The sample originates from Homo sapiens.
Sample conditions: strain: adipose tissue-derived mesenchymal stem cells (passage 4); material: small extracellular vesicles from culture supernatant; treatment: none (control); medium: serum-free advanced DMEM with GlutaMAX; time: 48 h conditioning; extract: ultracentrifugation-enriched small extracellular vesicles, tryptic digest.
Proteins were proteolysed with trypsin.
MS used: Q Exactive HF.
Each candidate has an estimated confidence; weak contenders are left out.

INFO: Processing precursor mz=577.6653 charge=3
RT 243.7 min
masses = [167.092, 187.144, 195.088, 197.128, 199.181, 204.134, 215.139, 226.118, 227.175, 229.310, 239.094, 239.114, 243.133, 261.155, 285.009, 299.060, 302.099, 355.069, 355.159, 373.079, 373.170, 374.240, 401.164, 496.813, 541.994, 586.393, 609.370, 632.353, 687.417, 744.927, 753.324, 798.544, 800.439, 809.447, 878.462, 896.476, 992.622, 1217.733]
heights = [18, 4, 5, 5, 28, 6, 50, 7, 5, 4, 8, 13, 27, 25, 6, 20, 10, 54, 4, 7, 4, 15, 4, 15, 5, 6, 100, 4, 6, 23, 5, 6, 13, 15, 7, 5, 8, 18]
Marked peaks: 197.13 [int(VP)], 204.13 [y2], 215.14 [a2], 226.12 [int(PQ)], 243.13 [b2], 261.16 [y3], 302.10 [int(EDG)], 374.24 [y4], 401.16 [int(EDGV)], 496.81 [y9++], 586.39 [y6], 609.37 [y11++], 632.35 [int(PQH(+57.02)LV)], 687.42 [y13++], 744.93 [y14++], 798.54 [y8], 800.44 [y15-H2O++], 809.45 [y15++], 992.62 [y9], 1217.73 [y11]
Proposed peptide: IEDGVPQH(+57.02)LVLVLGGK
Match probability: 90%
Molecular formula: C78H131N21O23 | Precursor mass error: +0.8 ppm | Intensity explained: 64% | Source protein: Collagen alpha-3(VI) chain (COL6A3, P12111) | Position in protein: 1536-1551 | Protein's organism: Homo sapiens